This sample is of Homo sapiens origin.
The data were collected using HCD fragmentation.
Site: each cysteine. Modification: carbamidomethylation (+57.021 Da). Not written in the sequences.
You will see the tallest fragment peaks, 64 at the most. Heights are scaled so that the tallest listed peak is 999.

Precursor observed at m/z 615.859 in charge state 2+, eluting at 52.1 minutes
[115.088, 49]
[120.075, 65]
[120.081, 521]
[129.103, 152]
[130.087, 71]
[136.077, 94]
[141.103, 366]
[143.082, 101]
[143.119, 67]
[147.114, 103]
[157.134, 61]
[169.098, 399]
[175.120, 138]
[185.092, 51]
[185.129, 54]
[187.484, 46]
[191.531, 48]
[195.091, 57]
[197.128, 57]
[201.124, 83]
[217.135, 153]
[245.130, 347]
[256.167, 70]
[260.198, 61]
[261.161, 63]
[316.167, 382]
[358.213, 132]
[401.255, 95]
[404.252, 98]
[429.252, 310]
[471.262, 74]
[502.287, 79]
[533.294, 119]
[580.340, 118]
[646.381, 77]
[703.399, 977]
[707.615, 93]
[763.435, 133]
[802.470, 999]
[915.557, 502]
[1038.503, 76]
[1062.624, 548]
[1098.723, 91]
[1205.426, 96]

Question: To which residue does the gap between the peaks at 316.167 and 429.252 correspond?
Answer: Gap: 113.085 | Match: leucine or isoleucine (L/I) | Residue mass: 113.084

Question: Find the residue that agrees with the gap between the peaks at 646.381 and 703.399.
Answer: The step is 57.018; glycine (G) has residue mass 57.021 and matches it.

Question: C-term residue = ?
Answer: Lysine, written K.

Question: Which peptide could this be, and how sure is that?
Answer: APFLVGIEGSLK
Certainty: very strong, 99%
Not ruled out: n/a

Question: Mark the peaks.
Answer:
| m/z | ion |
|---|---|
| 802.470 | y8 |
| 703.399 | y7 |
| 1062.624 | y10 |
| 120.081 | immonium F |
| 915.557 | y9 |
| 169.098 | b2 |
| 316.167 | b3 |
| 141.103 | a2 |
| 245.130 | internal PF |
| 429.252 | b4 |
| 217.135 | internal PF-28 |
| 129.103 | y1-18 |
| 358.213 | internal PFL |
| 533.294 | y5 |
| 580.340 | y11^2+ |
| 147.114 | y1 |
| 404.252 | y4 |
| 401.255 | a4 |
| 201.124 | internal SL |
| 646.381 | y6 |
| 130.087 | y1-17 |
| 261.161 | internal FL |
| 260.198 | y2 |

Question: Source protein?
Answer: Protein Mis18-beta (OIP5, O43482), residues 117 to 128.

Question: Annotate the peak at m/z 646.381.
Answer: The ion at m/z 646.381 is y6, corresponding to the last 6 residues (IEGSLK), charge 1+.

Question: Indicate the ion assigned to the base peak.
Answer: Assignment for m/z 802.470: y8, i.e. the last 8 residues (VGIEGSLK), charge 1+.